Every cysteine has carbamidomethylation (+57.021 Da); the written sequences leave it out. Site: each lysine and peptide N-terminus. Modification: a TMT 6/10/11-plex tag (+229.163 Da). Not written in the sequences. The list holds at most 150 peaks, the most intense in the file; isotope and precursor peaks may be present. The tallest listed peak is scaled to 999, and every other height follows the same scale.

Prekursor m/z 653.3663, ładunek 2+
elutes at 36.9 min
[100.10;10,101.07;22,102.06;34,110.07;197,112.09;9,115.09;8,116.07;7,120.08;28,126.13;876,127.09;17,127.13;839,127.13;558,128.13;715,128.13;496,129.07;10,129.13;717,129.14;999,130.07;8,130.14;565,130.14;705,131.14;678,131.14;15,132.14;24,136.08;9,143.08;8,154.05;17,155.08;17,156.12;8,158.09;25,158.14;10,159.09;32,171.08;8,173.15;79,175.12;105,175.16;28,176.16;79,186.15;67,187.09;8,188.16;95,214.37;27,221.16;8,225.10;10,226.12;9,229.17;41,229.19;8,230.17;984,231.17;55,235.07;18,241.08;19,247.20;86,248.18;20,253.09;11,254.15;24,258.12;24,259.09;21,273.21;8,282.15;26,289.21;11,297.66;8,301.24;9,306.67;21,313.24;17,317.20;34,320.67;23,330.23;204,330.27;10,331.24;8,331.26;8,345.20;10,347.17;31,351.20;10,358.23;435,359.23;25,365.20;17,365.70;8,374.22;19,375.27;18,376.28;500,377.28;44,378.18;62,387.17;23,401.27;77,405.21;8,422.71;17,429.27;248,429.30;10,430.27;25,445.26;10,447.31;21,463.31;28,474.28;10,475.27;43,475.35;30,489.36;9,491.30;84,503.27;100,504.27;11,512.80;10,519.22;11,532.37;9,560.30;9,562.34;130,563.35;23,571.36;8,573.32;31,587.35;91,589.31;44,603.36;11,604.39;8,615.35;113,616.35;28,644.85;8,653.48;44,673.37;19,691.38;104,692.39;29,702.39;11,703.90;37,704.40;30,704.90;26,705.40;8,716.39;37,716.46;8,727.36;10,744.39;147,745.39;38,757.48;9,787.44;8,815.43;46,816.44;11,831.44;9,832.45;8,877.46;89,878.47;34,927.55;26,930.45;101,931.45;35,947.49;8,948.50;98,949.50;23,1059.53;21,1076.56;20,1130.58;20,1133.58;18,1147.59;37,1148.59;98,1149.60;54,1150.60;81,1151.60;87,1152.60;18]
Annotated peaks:
y1	376.28
y2	491.30
y3	562.34
y4	691.38
y5	877.46
y6	948.50
b1	358.23
b2	429.27
b3	615.35
b4	744.39
b5	815.43
b6	930.45
y2-NH3	474.28
y4-H2O	673.37
b4-NH3	727.36
a1	330.23
a2	401.27
a3	587.35
a4	716.39
precursor-NH3 2+	644.85
AW internal	258.12
AWE internal	387.17
imm Q	101.07
imm E	102.06
imm W	159.09
whole tag	230.17
tag reporter	126.13
tag reporter	127.13
tag reporter	127.13
tag reporter	128.13
tag reporter	128.13
tag reporter	129.13
tag reporter	129.14
tag reporter	130.14
tag reporter	130.14
tag reporter	131.14
tag reporter	131.14
tag reporter isotope	132.14
whole tag isotope	231.17
a1 isotope	331.24
b1 isotope	359.23
y1 isotope	377.28
b2 isotope	430.27
y3 isotope	563.35
b3 isotope	616.35
y4 isotope	692.39
b4 isotope	745.39
y5 isotope	878.47
b6 isotope	931.45
y6 isotope	949.50
Candidate: QAWEADK
Estimated probability: 0.99
Mods: only the fixed ones
Chemical formula: C53[13C]8H94N12[15N]2O17
Calculated mass: 1304.7130 Da
Precursor error: +3.8 ppm
Share of listed intensity explained: 81%
Species: Mus musculus
Precursor neutral mass: 1304.718 Da
Stretches of unproven order: none

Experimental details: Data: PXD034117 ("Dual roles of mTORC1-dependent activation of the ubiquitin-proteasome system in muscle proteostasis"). The analysed material came from Mus musculus. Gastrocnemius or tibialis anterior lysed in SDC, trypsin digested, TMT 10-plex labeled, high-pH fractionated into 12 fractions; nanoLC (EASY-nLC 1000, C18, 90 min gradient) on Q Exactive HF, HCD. Conditions of this sample: material: skeletal muscle. Digestion enzyme: trypsin. The instrument was Q Exactive HF.